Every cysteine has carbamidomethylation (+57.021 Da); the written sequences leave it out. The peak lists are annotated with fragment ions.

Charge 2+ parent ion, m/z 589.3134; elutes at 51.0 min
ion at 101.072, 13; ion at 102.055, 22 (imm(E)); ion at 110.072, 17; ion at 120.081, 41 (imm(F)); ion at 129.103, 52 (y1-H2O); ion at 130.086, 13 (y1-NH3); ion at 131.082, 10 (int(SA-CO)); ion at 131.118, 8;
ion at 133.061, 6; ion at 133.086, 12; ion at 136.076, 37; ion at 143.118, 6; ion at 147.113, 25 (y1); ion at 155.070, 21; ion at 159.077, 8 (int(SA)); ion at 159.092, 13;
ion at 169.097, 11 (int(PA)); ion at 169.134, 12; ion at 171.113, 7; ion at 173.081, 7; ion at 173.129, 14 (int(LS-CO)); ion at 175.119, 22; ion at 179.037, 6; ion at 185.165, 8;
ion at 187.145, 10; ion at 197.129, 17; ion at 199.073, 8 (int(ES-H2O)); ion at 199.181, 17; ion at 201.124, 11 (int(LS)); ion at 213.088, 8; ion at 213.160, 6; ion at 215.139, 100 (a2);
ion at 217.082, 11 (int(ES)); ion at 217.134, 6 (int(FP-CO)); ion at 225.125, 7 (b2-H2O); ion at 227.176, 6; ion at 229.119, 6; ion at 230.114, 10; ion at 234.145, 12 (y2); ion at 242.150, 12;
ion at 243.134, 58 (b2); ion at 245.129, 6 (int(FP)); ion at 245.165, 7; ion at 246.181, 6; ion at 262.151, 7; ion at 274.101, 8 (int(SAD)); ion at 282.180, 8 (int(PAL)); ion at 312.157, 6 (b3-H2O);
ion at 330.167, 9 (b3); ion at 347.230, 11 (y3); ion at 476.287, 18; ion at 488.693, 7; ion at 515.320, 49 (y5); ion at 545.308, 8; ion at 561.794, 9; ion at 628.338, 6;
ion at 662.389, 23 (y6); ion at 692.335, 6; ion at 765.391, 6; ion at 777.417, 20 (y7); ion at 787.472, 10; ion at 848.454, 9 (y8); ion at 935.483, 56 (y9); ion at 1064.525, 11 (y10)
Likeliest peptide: LESADFPALSK
How sure: confident, 99%
Modifications: none
Formula: C53H84N12O18
Calculated mass: 1176.6027 Da
Backbone bonds with an ion: 9 of 10
Measured neutral mass: 1176.612 Da

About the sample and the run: Digestion of the proteins employed trypsin. MS/MS on Q Exactive, fragmentation by HCD.